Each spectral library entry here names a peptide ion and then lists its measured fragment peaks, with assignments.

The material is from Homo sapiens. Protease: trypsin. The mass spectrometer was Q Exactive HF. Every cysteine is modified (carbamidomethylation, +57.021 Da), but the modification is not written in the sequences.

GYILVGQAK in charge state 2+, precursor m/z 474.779
70.066	139	?
72.081	215	immonium V
74.061	16	?
82.785	16	?
82.792	11	?
84.045	44	immonium Q-NH3
84.081	135	immonium K-NH3
86.097	999	immonium L/I
87.056	15	?
88.040	20	?
101.071	56	immonium Q
102.055	11	?
110.072	129	?
112.088	14	?
120.081	136	?
129.102	186	y1-H2O
130.086	53	y1-NH3
136.076	308	immonium Y
141.102	14	?
147.113	122	y1
156.077	14	?
158.093	14	GQ-CO internal
169.134	21	?
173.128	103	?
175.119	104	?
183.148	19	?
185.165	35	LV-CO internal
186.087	15	GQ internal
189.088	17	?
193.097	368	a2
199.181	130	IL-CO internal
200.139	17	y2-H2O
201.125	29	y2-NH3
207.113	45	?
213.160	40	LV internal
214.901	33	?
218.150	73	y2
221.092	211	b2
227.175	78	IL internal
248.634	17	?
249.158	12	?
257.123	15	GQA internal
260.198	54	?
267.116	44	?
272.172	42	?
284.143	18	?
285.155	36	VGQ internal
289.154	18	?
329.185	12	y3-NH3
334.176	147	b3
338.189	12	?
356.193	18	VGQA internal
361.182	63	?
368.192	13	?
383.211	71	?
384.711	18	?
386.212	55	?
398.242	16	LVGQ internal
403.230	242	y4
411.207	18	?
442.760	12	?
447.257	14	b4
451.264	14	?
497.249	15	?
502.298	292	y5
508.250	21	?
514.273	117	?
539.292	13	?
542.193	12	?
543.203	16	?
560.208	11	?
575.348	20	?
580.722	14	?
589.321	18	?
598.357	13	y6-NH3
615.382	364	y6
660.304	11	?
670.358	15	?
671.365	15	?
728.465	104	y7
ID confidence: 99%

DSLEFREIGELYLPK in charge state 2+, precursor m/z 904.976
129.102	162	y1-H2O
130.086	35	y1-NH3
136.076	260	immonium Y
147.113	142	y1
159.092	26	?
175.119	10	?
201.123	11	SL internal
209.129	12	?
215.140	10	?
226.155	191	y2-H2O
235.143	11	?
244.165	999	y2
249.159	18	?
298.140	11	b3-H2O
357.250	116	y3
445.194	10	b4
459.705	17	?
520.312	30	y4
585.364	21	?
588.778	62	b10++
633.395	28	y5
645.320	30	b11++
682.879	11	y11++
683.378	20	?
847.465	40	y14++
877.408	27	b7
896.462	23	precursor-NH3++
913.538	12	?
928.594	16	?
946.410	18	?
990.490	38	b8
1030.491	11	b9-NH3
1047.506	27	b9
1071.502	18	?
1121.575	23	?
1176.552	204	b10
1187.554	22	?
1229.663	12	?
1261.638	12	a11
1285.618	26	?
1289.638	219	b11
1300.703	20	?
1337.689	11	?
1422.773	18	?
1424.700	78	a12
1436.686	11	?
1450.762	45	?
1451.809	35	?
1452.703	312	b12
1537.796	259	a13
1565.785	539	b13
ID confidence: 99%

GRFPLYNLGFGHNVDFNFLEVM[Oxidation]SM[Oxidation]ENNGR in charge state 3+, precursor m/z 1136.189
237.123	235	?
261.156	357	?
265.119	261	?
274.091	314	?
325.187	351	?
366.140	633	?
424.253	171	?
460.228	275	y4
589.269	217	y5
624.338	168	?
660.331	167	?
666.353	217	?
680.346	304	b12++
686.384	272	?
723.370	216	?
734.397	244	b6
737.376	685	b13++
737.872	746	b13++ M+1
759.338	301	y7-CH4SO
773.402	166	?
786.906	521	b14++
823.320	407	?
824.344	187	?
844.420	942	b15++
848.450	261	b7
886.489	185	?
906.368	645	y8-CH4SO
917.956	373	b16++
941.437	180	?
961.521	408	b8
964.484	272	?
966.465	208	b17-NH3++
970.373	457	y8
974.977	630	b17++
982.431	171	?
1005.437	568	y9-CH4SO
1014.779	371	?
1018.543	193	b9
1019.527	188	?
1034.506	206	?
1035.015	363	?
1037.495	392	?
1039.998	238	b18-NH3++
1048.507	727	b18++
1069.435	483	y9
1070.467	515	?
1072.486	174	?
1073.627	171	?
1086.595	179	?
1088.527	209	?
1091.545	179	?
1093.516	245	?
1094.196	235	?
1096.530	222	b19-NH3++
1097.556	452	?
1105.045	381	b19++
1105.551	659	b19++ M+1
1109.183	353	?
1114.869	343	precursor-CH4SO+++
1115.194	999	precursor-CH4SO+++ M+1
1130.526	271	precursor-NH3+++
1134.487	698	y10-CH4SO
1165.618	508	b10
1169.587	559	b20++
1170.073	774	?
1176.567	977	?
1183.579	245	?
1198.479	697	y10
1205.612	195	b11-NH3
1219.098	222	b21++
1219.606	450	b21++ M+1
1222.634	601	b11
1247.568	566	y11-CH4SO
1262.148	171	?
1293.605	173	?
1296.780	263	?
1305.597	221	?
1311.569	476	y11
1359.695	342	b12
1378.641	174	?
1392.629	236	?
1394.646	298	?
1449.665	646	?
1458.647	286	y12
1508.665	360	?
1521.664	268	?
1572.711	292	?
1578.711	399	?
1649.742	754	?
1655.754	272	y14-CH4SO
1687.824	199	b15
1719.794	241	?
1720.737	187	?
1748.814	341	?
1770.775	310	y15-CH4SO
1772.775	171	?
1834.791	281	y15
1869.839	195	y16-CH4SO
1983.879	228	y17-CH4SO
2073.979	187	?
ID confidence: 90%

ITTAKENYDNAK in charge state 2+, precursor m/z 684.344
121.614	68	?
129.102	999	y1-H2O
130.086	214	y1-NH3
142.123	102	?
145.097	81	?
147.113	434	y1
185.092	75	?
187.144	577	a2
197.128	273	b2-H2O
200.140	131	y2-H2O
215.139	490	b2
216.311	85	?
218.149	253	y2
239.096	73	?
280.166	140	?
298.176	587	b3-H2O
299.062	96	?
316.183	70	b3
332.193	455	y3
355.068	131	?
359.028	402	?
369.215	144	b4-H2O
429.089	135	?
491.238	91	y8++
577.275	300	y10++
610.283	85	y5
627.797	350	y11++
644.360	106	b6
724.320	318	y6
835.355	101	y7-H2O
836.357	101	y7-NH3
853.368	934	y7
981.461	615	y8
1036.496	103	b9
1052.511	414	y9
1053.499	145	?
1136.520	86	y10-NH3
1153.541	517	y10
ID confidence: 99%